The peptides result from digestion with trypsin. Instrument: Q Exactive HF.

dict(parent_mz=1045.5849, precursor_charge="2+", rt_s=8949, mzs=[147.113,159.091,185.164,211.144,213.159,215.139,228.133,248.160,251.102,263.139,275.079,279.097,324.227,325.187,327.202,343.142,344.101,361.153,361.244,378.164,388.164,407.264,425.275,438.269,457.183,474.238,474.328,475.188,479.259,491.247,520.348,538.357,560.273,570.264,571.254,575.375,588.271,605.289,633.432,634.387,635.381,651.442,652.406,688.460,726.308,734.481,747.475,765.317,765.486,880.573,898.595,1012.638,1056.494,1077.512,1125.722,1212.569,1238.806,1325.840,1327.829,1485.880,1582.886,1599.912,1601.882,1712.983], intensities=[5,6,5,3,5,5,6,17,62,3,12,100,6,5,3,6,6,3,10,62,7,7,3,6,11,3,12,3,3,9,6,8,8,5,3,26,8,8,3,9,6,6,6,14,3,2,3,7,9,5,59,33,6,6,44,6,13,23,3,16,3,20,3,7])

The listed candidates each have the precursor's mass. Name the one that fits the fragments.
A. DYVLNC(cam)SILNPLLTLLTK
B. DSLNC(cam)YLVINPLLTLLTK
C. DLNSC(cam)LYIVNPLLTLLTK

(A)

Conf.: very high, 99%
Identified fragments: 147.113 [y1] | 248.160 [y2] | 361.244 [y3] | 474.328 [y4] | 575.375 [y5] | 688.460 [y6] | 898.595 [y8] | 1012.638 [y9] | 1125.722 [y10] | 1238.806 [y11] | 1325.840 [y12] | 1485.880 [y13] | 1599.912 [y14] | 1712.983 [y15] | 279.097 [b2] | 378.164 [b3] | 491.247 [b4] | 605.289 [b5] | 765.317 [b6] | 1582.886 [y14-17] | 588.271 [b5-17] | 251.102 [a2] | 185.164 [internal-VL-28] | 211.144 [internal-PL] | 213.159 [internal-VL] | 215.139 [internal-LT] | 228.133 [internal-LN] | 263.139 [internal-YV] | 275.079 [internal-NC(cam)] | 324.227 [internal-PLL] | 325.187 [internal-LNP] | 327.202 [internal-VLN] | 343.142 [internal-C(cam)SI-18] | 361.153 [internal-C(cam)SI] | 388.164 [internal-LNC(cam)] | 425.275 [internal-PLLT] | 438.269 [internal-ILNP] | 474.238 [internal-C(cam)SIL] | 538.357 [internal-PLLTL] | 651.442 [internal-PLLTLL]